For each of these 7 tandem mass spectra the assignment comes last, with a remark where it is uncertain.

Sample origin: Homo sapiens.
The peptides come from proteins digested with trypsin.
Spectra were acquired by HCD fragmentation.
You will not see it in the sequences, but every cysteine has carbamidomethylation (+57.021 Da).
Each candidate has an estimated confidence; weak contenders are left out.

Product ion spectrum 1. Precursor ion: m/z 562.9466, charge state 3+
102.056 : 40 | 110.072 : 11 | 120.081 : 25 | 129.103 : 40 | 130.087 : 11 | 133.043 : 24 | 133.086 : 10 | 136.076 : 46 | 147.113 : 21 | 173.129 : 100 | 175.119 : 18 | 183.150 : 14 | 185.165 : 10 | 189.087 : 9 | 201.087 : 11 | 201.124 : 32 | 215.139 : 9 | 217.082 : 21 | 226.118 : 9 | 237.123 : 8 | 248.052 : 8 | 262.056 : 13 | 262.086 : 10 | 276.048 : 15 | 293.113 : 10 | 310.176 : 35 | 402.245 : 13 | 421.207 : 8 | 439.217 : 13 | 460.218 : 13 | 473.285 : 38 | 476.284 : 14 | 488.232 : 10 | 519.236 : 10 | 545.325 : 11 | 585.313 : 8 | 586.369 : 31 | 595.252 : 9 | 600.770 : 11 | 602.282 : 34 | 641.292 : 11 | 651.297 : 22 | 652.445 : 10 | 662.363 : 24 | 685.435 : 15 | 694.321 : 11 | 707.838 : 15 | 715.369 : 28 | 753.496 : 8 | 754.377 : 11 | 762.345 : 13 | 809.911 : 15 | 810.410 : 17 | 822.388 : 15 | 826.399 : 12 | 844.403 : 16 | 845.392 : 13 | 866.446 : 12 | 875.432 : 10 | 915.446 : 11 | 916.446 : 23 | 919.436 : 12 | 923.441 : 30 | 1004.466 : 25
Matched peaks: {"147.113": "y_1 +K", "310.176": "y_2 +Y", "439.217": "y_3 +E", "715.369": "y_5 +LY", "844.403": "y_6 +E", "915.446": "y_7 +A", "237.123": "b_4 2+", "602.282": "b_5 +E", "129.103": "y_1-H2O", "130.087": "y_1-NH3", "421.207": "y_3-H2O", "641.292": "b_6-H2O", "754.377": "b_7-H2O", "826.399": "b_8-NH3", "762.345": "b_13-NH3 2+", "102.056": "a_1", "136.076": "imm. Y"}
Call: ENTKEGLAELYEYK
How sure: 99%
Other possibilities: none

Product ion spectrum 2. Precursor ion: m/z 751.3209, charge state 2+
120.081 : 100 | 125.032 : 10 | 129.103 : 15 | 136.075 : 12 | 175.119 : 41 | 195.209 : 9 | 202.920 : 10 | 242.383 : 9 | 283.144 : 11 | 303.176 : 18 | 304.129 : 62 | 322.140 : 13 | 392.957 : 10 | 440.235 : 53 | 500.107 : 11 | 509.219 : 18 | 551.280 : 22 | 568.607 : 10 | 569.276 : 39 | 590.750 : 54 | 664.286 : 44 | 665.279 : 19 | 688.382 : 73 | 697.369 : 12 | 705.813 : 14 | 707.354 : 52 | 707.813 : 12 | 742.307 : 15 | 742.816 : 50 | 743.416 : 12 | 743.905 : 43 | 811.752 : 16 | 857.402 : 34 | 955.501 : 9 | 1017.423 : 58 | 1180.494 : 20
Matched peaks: {"175.119": "y_1 +R", "303.176": "y_2 +Q", "440.235": "y_3 +H", "569.276": "y_4 +E", "697.369": "y_5 +K", "857.402": "y_6 +C", "1017.423": "y_7 +C", "509.219": "y_7 2+", "1180.494": "y_8 +Y", "590.750": "y_8 2+", "664.286": "y_9 2+ +F", "322.140": "b_3 +SSF", "304.129": "b_3-H2O", "742.307": "precursor-H2O 2+", "120.081": "imm. F", "136.075": "imm. Y"}
Call: SSFYCCKEHQR
How sure: 99%
Other possibilities: none

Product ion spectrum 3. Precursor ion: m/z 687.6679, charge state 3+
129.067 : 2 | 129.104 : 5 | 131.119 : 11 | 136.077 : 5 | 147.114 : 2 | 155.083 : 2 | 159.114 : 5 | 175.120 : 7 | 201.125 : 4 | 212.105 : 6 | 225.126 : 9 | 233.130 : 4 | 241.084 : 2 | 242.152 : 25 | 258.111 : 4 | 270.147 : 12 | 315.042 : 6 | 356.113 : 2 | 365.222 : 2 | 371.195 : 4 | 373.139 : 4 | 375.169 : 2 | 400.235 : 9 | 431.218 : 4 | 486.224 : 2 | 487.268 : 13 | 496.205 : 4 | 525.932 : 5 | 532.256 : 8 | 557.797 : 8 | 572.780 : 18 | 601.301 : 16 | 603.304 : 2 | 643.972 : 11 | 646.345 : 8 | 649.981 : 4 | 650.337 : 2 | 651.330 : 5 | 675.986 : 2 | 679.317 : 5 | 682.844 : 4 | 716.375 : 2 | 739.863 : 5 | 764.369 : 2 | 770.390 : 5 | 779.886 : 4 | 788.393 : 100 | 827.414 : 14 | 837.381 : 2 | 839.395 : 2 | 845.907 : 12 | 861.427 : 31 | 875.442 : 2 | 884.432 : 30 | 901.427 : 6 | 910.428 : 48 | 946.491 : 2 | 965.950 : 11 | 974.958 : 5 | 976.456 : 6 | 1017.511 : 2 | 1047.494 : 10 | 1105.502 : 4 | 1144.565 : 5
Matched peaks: {"175.120": "y_1 +R", "557.797": "y_9 2+", "682.844": "y_11 2+ +YS", "739.863": "y_12 2+ +N", "788.393": "y_13 2+ +P", "845.907": "y_14 2+ +D", "910.428": "y_15 2+ +E", "242.152": "b_2 +LQ", "371.195": "b_3 +E", "486.224": "b_4 +D", "779.886": "y_13-NH3 2+", "901.427": "y_15-H2O 2+", "965.950": "y_16-NH3 2+", "225.126": "b_2-NH3", "212.105": "int. PN", "258.111": "int. QE", "373.139": "int. QED", "375.169": "int. PNY", "136.077": "imm. Y"}
Call: LQEDPNYSPQRFPNAQ(deam)R
How sure: 35%
Other possibilities: LQEDPNYSPQ(deam)RFPNAQR, 35%; LQEDPNYSPQRFPN(deam)AQR, 30%
The peaks do not settle the modification site.

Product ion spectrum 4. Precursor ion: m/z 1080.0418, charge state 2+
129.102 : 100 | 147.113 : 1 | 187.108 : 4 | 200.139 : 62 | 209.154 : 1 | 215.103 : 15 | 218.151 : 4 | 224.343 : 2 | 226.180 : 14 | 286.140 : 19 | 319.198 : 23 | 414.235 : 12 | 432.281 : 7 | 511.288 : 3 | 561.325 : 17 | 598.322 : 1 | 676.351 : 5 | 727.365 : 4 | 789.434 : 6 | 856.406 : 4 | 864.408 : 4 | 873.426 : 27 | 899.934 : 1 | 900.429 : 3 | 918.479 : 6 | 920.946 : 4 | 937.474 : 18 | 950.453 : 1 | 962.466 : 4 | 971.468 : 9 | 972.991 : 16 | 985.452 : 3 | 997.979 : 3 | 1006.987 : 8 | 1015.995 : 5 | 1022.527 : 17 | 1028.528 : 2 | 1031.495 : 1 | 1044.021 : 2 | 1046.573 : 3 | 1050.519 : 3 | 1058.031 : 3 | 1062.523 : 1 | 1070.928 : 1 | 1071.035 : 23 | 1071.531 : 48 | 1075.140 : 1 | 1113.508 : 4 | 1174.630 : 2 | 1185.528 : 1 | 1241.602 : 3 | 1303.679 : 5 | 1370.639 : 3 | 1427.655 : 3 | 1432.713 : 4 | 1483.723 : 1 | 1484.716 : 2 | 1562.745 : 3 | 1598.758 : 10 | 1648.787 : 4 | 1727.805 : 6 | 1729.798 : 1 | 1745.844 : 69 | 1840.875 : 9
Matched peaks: {"147.113": "y_1 +K", "218.151": "y_2 +A", "319.198": "y_3 +T", "432.281": "y_4 +I", "561.325": "y_5 +E", "676.351": "y_6 +D", "789.434": "y_7 +L", "918.479": "y_8 +E", "1046.573": "y_9 +K", "1174.630": "y_10 +Q", "1303.679": "y_11 +E", "1432.713": "y_12 +E", "1648.787": "y_14 +SE", "1745.844": "y_15 +P", "873.426": "y_15 2+", "937.474": "y_16 2+ +K", "972.991": "y_17 2+ +A", "1022.527": "y_18 2+ +V", "215.103": "b_2 +DV", "286.140": "b_3 +A", "414.235": "b_4 +K", "511.288": "b_5 +P", "598.322": "b_6 +S", "727.365": "b_7 +E", "856.406": "b_8 +E", "985.452": "b_9 +E", "1113.508": "b_10 +Q", "1241.602": "b_11 +K", "1370.639": "b_12 +E", "1483.723": "b_13 +L", "1598.758": "b_14 +D", "1727.805": "b_15 +E", "864.408": "b_15 2+", "1840.875": "b_16 +I", "920.946": "b_16 2+", "971.468": "b_17 2+ +T", "1006.987": "b_18 2+ +A", "129.102": "y_1-H2O", "200.139": "y_2-H2O", "962.466": "b_17-H2O 2+", "997.979": "b_18-H2O 2+", "187.108": "a_2", "1071.035": "precursor-H2O 2+", "1071.531": "precursor-NH3 2+", "1484.716": "b_13 M+1"}
Call: DVAKPSEEEQKELDEITAK
How sure: 99%
Other possibilities: none

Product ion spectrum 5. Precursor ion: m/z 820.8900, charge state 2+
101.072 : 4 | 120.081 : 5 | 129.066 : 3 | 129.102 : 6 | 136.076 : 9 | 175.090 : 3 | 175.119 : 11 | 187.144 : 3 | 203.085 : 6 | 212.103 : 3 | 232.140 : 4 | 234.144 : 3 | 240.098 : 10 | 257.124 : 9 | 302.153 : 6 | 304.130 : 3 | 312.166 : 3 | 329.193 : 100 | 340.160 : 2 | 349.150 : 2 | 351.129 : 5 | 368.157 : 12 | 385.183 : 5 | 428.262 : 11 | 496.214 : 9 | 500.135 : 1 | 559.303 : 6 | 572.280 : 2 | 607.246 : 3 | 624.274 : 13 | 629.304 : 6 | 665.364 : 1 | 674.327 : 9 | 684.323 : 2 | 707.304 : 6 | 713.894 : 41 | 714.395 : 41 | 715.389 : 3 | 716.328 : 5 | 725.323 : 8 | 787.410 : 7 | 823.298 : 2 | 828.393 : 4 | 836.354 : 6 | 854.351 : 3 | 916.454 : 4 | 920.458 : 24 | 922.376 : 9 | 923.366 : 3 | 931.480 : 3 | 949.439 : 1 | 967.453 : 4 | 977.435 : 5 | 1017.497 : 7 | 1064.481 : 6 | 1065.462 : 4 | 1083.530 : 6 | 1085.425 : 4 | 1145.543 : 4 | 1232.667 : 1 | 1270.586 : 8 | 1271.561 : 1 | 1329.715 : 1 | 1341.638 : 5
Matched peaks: {"175.119": "y_1 +R", "232.140": "y_2 +G", "329.193": "y_3 +P", "428.262": "y_4 +V", "559.303": "y_5 +M", "674.327": "y_6 +D", "787.410": "y_7 +L", "916.454": "y_8 +E", "1017.497": "y_9 +T", "240.098": "b_2 +(pyro)-QQ", "368.157": "b_3 +Q", "496.214": "b_4 +Q", "624.274": "b_5 +Q", "725.323": "b_6 +T", "967.453": "b_8 +EL", "312.166": "y_3-NH3", "351.129": "b_3-NH3", "607.246": "b_5-NH3", "707.304": "b_6-H2O", "836.354": "b_7-H2O", "949.439": "b_8-H2O", "1065.462": "b_9-NH3", "212.103": "a_2", "340.160": "a_3", "257.124": "int. QQ", "385.183": "int. QQQ", "101.072": "imm. Q"}
Call: (pyro)-QQQQQTELDMVPGR
How sure: 99%
Other possibilities: none

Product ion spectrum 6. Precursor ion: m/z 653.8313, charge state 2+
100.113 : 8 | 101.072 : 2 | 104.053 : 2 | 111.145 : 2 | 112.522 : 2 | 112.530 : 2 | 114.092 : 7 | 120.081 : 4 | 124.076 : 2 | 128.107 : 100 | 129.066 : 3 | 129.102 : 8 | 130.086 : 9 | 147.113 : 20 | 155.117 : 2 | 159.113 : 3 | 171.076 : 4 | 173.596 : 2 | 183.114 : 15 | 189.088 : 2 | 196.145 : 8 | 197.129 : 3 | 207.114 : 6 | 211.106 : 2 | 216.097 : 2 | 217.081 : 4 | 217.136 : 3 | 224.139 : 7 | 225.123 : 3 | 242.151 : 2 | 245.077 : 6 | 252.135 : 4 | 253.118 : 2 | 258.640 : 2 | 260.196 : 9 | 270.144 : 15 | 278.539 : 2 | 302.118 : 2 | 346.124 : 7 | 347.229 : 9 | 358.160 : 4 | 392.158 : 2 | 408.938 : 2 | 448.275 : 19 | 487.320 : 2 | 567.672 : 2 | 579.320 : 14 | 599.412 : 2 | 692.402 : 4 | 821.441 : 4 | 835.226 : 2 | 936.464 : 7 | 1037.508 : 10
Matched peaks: {"147.113": "y_1 +K", "260.196": "y_2 +L", "347.229": "y_3 +S", "448.275": "y_4 +T", "579.320": "y_5 +M", "692.402": "y_6 +I", "821.441": "y_7 +E", "936.464": "y_8 +D", "1037.508": "y_9 +T", "270.144": "b_2 +(ac)-IN", "129.102": "y_1-H2O", "130.086": "y_1-NH3", "252.135": "b_2-H2O", "253.118": "b_2-NH3", "128.107": "a_1", "242.151": "a_2", "171.076": "int. TS-H2O", "189.088": "int. TS", "216.097": "int. NT", "217.081": "int. TD", "245.077": "int. DE", "346.124": "int. TDE", "358.160": "int. DEI", "104.053": "imm. M"}
Call: (ac)-INTDEIMTSLK
How sure: 99%
Other possibilities: none

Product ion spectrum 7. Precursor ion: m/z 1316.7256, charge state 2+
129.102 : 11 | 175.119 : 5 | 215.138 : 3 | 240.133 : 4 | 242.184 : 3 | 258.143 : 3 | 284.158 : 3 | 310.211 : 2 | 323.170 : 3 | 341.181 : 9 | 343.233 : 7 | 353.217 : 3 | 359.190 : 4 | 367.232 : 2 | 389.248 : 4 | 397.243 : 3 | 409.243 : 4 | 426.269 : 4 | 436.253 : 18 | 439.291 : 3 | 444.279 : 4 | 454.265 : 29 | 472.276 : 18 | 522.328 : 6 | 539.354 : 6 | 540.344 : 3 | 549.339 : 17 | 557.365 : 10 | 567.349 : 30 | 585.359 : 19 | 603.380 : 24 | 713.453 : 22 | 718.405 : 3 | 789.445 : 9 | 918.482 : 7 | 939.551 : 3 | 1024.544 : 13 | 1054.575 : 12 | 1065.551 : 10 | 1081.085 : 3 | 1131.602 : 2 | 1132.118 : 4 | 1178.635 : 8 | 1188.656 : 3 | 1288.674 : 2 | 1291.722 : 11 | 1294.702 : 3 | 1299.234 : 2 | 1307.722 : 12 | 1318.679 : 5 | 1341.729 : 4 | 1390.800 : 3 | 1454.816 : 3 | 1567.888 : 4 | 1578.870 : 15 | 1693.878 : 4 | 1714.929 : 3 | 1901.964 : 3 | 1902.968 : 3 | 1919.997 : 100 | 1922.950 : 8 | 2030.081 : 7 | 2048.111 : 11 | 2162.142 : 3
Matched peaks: {"175.119": "y_1 +R", "389.248": "y_3 +TL", "603.380": "y_5 +TI", "718.405": "y_6 +D", "789.445": "y_7 +A", "918.482": "y_8 +E", "1065.551": "y_9 +F", "1178.635": "y_10 +L", "1291.722": "y_11 +L", "1390.800": "y_12 +V", "1578.870": "y_14 +ST", "1693.878": "y_15 +D", "1919.997": "y_17 +PE", "2048.111": "y_18 +K", "1024.544": "y_18 2+", "1081.085": "y_19 2+ +L", "1131.602": "y_20 2+ +T", "258.143": "b_3 +LGS", "472.276": "b_5 +LT", "585.359": "b_6 +L", "713.453": "b_7 +K", "939.551": "b_9 +PE", "1054.575": "b_10 +D", "1341.729": "b_13 +STV", "1454.816": "b_14 +L", "1567.888": "b_15 +L", "1714.929": "b_16 +F", "2030.081": "b_19 +EAD", "1901.964": "y_17-H2O", "1902.968": "y_17-NH3", "240.133": "b_3-H2O", "353.217": "b_4-H2O", "454.265": "b_5-H2O", "567.349": "b_6-H2O", "444.279": "a_5", "557.365": "a_6", "1307.722": "precursor-H2O 2+", "215.138": "int. LT", "242.184": "int. LK", "343.233": "int. TLK", "359.190": "int. GSLT"}
Call: LGSLTLKPEDSTVLLFEADTITLR
How sure: 99%
Other possibilities: none